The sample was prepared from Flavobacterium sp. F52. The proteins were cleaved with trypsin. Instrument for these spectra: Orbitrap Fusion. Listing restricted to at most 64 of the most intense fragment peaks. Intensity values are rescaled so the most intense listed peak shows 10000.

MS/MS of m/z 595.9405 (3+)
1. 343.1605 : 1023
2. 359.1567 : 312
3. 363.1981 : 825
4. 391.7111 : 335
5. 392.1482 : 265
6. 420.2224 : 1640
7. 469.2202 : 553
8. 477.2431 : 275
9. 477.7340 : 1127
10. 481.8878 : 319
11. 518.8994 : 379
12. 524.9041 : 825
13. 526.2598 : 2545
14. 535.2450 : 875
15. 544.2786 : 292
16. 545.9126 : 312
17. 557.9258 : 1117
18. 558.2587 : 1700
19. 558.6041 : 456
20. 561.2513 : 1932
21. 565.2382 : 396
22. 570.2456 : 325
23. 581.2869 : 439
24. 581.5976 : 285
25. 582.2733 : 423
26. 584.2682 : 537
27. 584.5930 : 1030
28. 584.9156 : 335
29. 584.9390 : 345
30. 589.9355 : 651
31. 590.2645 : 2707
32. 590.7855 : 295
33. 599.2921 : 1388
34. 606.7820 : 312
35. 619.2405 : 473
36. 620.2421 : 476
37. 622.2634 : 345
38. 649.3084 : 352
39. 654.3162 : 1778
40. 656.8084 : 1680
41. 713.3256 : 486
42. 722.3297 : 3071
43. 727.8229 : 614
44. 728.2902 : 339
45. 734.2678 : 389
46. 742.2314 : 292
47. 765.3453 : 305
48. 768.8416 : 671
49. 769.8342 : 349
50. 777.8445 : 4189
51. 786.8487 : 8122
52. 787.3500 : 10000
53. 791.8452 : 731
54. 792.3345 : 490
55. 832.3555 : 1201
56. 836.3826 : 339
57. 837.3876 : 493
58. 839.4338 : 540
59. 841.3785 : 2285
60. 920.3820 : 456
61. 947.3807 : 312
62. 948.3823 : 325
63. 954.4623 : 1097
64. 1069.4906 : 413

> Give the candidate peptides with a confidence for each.
- NVEMDKDN[+0.9840]GKQYSTR	very high

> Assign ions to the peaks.
y(3) = 363.1981 | y(4) = 526.2598 | y(5) = 654.3162 | y(6)^2 = 391.7111 | y(7) = 839.4338 | y(7)^2 = 420.2224 | y(8) = 954.4623 | y(8)^2 = 477.7340 | y(9) = 1069.4906 | y(9)^2 = 535.2450 | y(10)^2 = 599.2921 | y(11)^2 = 656.8084 | y(12)^2 = 722.3297 | y(12)^3 = 481.8878 | y(13)^2 = 786.8487 | y(13)^3 = 524.9041 | y(14)^2 = 836.3826 | y(14)^3 = 557.9258 | b(3) = 343.1605 | b(7) = 832.3555 | b(8) = 947.3807 | y(8)-NH3^2 = 469.2202 | y(10)-NH3^2 = 590.7855 | y(12)-H2O^2 = 713.3256 | y(13)-H2O^2 = 777.8445 | b(11)-NH3^2 = 622.2634 | parent-H2O^3 = 589.9355 | parent-NH3^3 = 590.2645 | int(DKD) = 359.1567 | int(GKQY) = 477.2431 | y(14)^3 isotope = 558.2587 | y(13)^2 isotope = 787.3500 | b(8) isotope = 948.3823